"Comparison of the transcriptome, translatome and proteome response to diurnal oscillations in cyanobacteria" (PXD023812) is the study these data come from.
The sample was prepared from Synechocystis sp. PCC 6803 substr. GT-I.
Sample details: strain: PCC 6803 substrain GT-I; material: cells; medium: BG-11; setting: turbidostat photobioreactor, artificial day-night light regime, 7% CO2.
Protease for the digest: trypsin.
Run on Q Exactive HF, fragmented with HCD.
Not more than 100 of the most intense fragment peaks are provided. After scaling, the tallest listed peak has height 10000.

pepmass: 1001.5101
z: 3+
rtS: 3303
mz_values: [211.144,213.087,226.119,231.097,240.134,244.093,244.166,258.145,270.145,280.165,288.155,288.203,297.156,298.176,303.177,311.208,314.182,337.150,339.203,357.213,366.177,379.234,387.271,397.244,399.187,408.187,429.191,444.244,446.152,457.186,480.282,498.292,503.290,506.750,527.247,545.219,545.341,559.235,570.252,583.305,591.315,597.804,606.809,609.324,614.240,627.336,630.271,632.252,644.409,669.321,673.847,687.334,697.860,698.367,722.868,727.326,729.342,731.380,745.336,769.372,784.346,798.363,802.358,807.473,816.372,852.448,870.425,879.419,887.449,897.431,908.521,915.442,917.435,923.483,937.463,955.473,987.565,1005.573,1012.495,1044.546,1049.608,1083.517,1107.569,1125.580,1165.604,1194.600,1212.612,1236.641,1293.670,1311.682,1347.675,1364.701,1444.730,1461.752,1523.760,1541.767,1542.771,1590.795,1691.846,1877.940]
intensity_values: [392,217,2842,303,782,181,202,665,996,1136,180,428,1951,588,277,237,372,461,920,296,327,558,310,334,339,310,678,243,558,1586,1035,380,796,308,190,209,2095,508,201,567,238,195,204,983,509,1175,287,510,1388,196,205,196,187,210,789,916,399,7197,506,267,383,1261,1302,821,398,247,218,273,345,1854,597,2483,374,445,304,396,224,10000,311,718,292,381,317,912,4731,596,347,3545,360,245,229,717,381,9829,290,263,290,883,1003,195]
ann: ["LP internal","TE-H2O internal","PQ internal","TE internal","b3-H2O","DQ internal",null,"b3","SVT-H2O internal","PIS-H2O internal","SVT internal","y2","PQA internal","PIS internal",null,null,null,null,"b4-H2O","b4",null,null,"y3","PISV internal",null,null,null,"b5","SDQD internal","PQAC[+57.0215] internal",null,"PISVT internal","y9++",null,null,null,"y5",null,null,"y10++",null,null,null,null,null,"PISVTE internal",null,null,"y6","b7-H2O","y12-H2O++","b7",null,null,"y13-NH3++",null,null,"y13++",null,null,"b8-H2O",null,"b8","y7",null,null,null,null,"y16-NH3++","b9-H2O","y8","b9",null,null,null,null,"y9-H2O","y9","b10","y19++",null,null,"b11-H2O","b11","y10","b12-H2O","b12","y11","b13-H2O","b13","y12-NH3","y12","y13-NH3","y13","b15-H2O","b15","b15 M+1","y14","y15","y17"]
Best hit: AVSVSDQDLPISVTEPQAC[+57.0215]PTYVGTVIR - 99%
Molecular formula: C130H212N34O45S
Calculated monoisotopic mass: 3001.5067 Da
Backbone bonds with an ion: 22 of 27
Protein's organism: Synechocystis sp.
Measured neutral mass: 3001.508 Da
Residues whose order the peaks leave open: A1-S3, D6-Q7, G24-T25, I27-R28